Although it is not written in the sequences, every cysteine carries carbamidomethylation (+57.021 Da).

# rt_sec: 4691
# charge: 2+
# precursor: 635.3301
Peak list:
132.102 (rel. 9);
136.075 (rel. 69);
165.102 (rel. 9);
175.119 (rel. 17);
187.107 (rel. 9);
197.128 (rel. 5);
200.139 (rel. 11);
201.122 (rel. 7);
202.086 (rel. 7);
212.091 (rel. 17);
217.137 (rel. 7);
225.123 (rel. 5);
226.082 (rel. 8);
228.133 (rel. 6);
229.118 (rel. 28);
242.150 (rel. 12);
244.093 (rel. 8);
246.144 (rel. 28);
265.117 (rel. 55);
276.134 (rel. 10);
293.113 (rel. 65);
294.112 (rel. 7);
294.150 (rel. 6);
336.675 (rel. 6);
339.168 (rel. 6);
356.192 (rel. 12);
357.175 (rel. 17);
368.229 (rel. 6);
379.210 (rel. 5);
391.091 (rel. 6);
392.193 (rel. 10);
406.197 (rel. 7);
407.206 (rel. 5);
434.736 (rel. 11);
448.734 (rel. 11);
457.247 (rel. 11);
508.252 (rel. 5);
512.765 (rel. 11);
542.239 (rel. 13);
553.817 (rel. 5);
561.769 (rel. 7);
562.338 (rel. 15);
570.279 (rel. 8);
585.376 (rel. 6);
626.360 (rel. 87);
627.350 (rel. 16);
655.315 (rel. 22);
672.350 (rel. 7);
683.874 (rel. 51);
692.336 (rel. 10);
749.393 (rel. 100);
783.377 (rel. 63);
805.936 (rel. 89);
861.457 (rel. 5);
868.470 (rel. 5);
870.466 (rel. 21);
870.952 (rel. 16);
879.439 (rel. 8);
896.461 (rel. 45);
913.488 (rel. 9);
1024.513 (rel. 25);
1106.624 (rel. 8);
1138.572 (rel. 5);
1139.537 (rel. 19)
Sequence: FQEHLQLQNL
How sure: near certain, 99%
PTMs: none
Formula: C57H88N16O17
Calculated monoisotopic mass: 1268.6513 Da
Precursor mass error: -4.5 ppm
Intensity explained: 28%
Bonds covered: 7 of 9
Order taken from the database: F1-Q2, E3-H4
Annotation: y1 (132.102), y2-H2O (228.133), y2-NH3 (229.118), y2 (246.144), b2 (276.134), y3-H2O (356.192), y3-NH3 (357.175), int. HLQ (379.210), b6 2+ (392.193), b7 2+ (448.734), int. QEHL (508.252), b8 2+ (512.765), b4 (542.239), b5 (655.315), b6 (783.377), a7 (868.470), b7-NH3 (879.439), b7 (896.461), b8 (1024.513), b9 (1138.572)

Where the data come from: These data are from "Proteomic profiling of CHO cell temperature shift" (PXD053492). Source species: Cricetulus griseus. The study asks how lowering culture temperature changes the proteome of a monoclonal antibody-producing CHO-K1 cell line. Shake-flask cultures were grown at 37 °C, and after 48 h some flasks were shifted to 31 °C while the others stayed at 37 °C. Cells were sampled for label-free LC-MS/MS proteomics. Recorded for this sample: strain: CHO-K1 (monoclonal antibody producing); material: cells; medium: SFM-II; treatment: 37 °C (no shift). The digesting enzyme was trypsin. Instrument and fragmentation method: Orbitrap Eclipse, HCD.